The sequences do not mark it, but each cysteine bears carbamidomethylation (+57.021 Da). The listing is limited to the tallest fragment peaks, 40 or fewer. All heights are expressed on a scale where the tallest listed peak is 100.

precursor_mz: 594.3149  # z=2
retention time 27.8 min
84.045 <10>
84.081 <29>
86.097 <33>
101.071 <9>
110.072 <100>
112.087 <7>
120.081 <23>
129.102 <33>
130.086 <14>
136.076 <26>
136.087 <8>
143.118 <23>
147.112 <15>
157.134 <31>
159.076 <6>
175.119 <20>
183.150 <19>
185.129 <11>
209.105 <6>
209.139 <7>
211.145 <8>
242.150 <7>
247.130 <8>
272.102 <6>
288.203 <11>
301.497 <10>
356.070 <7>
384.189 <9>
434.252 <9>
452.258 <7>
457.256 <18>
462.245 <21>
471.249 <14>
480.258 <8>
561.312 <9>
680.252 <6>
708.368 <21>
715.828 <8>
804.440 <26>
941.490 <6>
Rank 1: ALGTHPGGIHVE
Assignment confidence: moderate, 65%
Neutral mass: 1186.615 Da
Fragment assignments: imm. E-H2O (84.045), imm. L/I (86.097), imm. H (110.072), a2+ (157.134), internal GT (159.076), b2+ (185.129), b3+ (242.150), y2+ (247.130), y3+ (384.189), b5-H2O+ (462.245), b10++ (471.249), b5+ (480.258), internal PGGIHV (561.312), y7+ (708.368), b9+ (804.440), b10+ (941.490)

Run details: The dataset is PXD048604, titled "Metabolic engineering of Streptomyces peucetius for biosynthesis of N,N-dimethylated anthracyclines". The sample was taken from Streptomyces peucetius subsp. caesius. Cleavage enzyme: trypsin. Instrument: Q Exactive HF; fragmentation: HCD.